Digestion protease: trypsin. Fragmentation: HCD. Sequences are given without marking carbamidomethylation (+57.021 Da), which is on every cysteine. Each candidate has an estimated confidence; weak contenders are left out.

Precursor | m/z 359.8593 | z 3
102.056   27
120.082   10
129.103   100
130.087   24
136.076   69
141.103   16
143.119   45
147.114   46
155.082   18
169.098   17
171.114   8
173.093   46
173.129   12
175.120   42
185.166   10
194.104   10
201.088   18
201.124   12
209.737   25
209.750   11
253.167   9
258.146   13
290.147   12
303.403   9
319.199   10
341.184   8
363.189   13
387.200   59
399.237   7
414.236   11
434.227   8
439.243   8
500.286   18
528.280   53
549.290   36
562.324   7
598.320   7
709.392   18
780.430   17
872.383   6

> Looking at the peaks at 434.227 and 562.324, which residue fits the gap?
The residue mass of lysine (K) is 128.095, which matches the gap of 128.097.

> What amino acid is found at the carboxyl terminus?
Lysine (K)

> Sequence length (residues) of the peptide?
Length: 10 residues.

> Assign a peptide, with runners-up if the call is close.
AEPAFKDTAK
Chance of being right: 0.99

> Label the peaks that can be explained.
{"129.103": "y1-H2O", "173.093": "a2", "147.114": "y1", "102.056": "E immonium", "130.087": "y1-NH3", "709.392": "y6", "201.088": "b2", "780.430": "y7", "201.124": "y2-NH3", "120.082": "F immonium", "319.199": "y3", "434.227": "y4", "439.243": "y8 2+", "562.324": "y5"}

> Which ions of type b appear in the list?
b2.

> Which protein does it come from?
Mitochondrial proton/calcium exchanger protein (Letm1, P91927), residues 895 to 904.

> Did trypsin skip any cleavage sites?
The enzyme failed to cut after K6, giving a count of 1.